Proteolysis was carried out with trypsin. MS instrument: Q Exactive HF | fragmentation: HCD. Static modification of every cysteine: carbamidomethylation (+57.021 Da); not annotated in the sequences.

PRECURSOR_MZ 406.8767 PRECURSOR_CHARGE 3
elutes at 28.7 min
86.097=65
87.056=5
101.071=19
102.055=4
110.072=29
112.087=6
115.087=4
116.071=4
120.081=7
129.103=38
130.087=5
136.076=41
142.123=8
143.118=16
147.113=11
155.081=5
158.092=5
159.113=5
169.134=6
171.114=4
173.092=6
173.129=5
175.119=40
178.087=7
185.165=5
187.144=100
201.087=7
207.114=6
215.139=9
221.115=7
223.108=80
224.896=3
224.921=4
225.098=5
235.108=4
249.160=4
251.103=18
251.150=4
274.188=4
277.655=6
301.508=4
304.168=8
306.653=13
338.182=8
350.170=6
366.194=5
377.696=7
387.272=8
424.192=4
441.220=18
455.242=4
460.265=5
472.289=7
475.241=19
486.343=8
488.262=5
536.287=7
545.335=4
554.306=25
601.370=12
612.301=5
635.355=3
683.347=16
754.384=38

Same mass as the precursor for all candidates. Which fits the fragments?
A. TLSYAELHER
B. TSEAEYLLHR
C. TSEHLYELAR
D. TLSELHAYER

Answer: A
Per candidate, the matched b and y ions number 9 for A, 1 for B, 1 for C and 2 for D.

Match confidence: very high
Annotated peaks:
187.144	a2
223.108	int. SY-CO
86.097	immonium L/I
136.076	immonium Y
175.119	y1
754.384	y6
110.072	immonium H
554.306	y4
441.220	y3
251.103	int. SY
683.347	y5
215.139	b2
221.115	y3++
201.087	int. AE
377.696	y6++
207.114	int. YA-CO
277.655	y4++
112.087	immonium R-NH3
173.092	int. AE-CO
158.092	y1-NH3
424.192	y3-NH3
102.055	immonium E
251.150	int. LH
235.108	int. YA
Likely co-fragmented peptide: RFPSKDVLVR/3 at m/z 406.24, with y2 274.188, y3 387.272, y4 486.343, b4 488.262, y5 601.370